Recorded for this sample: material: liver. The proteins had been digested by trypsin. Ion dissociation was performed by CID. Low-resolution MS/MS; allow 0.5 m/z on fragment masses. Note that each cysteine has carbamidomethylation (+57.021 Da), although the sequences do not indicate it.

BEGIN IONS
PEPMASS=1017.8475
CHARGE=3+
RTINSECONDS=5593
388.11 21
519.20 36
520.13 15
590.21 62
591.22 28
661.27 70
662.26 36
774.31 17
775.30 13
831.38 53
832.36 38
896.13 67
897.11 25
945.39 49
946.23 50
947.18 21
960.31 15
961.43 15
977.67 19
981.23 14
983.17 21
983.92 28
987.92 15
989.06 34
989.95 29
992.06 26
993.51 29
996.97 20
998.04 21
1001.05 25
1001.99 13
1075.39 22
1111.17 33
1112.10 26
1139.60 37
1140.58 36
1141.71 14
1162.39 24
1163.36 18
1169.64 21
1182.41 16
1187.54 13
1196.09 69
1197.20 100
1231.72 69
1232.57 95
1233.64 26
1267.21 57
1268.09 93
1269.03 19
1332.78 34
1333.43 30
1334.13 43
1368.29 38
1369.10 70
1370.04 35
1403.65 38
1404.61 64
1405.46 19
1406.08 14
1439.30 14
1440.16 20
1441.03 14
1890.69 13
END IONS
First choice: AAELGAELGAQAISHLEEVSDEGIAAMAAAR
Est. probability: 90%
Elemental formula: C128H211N37O47S; Monoisotopic mass: 3050.4979 Da; Cleavages seen: 14 of 30; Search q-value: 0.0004
Marked peaks:
- 661.27: y7
- 1196.09: b24(2+)
- 1231.72: b25(2+)
- 896.13: b18(2+)
- 590.21: y6
- 1267.21: b26(2+)
- 831.38: y9
- 945.39: b19(2+)
- 1334.13: y27(2+)
- 1403.65: b29(2+)
- 1368.29: b28(2+)
- 1139.60: b23(2+)
- 662.26: y7 isotope
- 519.20: y5
- 1332.78: b27(2+)
- 989.06: b20(2+)
- 1111.17: b22(2+)
- 993.51: b11-H2O
- 591.22: y6 isotope
- 1162.39: y12
- 1075.39: y11
- 388.11: y4
- 1163.36: y12 isotope
- 774.31: y8
- 960.31: y10
- 520.13: y5 isotope
- 1439.30: b30(2+)
- 1187.54: b24-NH3(2+) or b24-H2O(2+)